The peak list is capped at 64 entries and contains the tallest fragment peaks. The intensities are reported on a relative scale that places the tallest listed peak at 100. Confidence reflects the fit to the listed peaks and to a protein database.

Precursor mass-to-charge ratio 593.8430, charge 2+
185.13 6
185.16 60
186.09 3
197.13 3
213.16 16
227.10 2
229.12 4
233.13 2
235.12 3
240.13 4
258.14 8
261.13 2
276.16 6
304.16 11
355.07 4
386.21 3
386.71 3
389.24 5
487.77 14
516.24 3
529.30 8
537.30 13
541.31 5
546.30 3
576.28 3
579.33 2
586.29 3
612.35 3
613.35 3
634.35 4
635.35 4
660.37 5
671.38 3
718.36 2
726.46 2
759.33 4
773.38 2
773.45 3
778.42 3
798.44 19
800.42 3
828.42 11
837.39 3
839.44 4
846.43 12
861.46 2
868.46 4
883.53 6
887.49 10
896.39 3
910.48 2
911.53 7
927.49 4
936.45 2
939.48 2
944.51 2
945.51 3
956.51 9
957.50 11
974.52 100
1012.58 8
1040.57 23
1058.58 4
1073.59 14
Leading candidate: LVSNIRDIEK
How sure: confident, 99%
Other possibilities: nothing close
Chemical formula: C51H91N15O17; Error: -0.2 ppm; Share of listed intensity explained: 67%; Order taken from the database: R6-D7
Fragment annotation:
- 276.16: y2
- 389.24: y3
- 660.37: y5
- 773.45: y6
- 887.49: y7
- 974.52: y8
- 487.77: y8(2+)
- 1073.59: y9
- 537.30: y9(2+)
- 213.16: b2
- 798.44: b7
- 911.53: b8
- 1040.57: b9
- 258.14: y2-18
- 956.51: y8-18
- 957.50: y8-17
- 185.16: a2
- 883.53: a8
- 1012.58: a9
- 229.12: internal DI

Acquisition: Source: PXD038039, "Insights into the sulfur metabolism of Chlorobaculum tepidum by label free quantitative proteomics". Organism: Chlorobaculum tepidum TLS. enzyme=trypsin. Fragmented by HCD.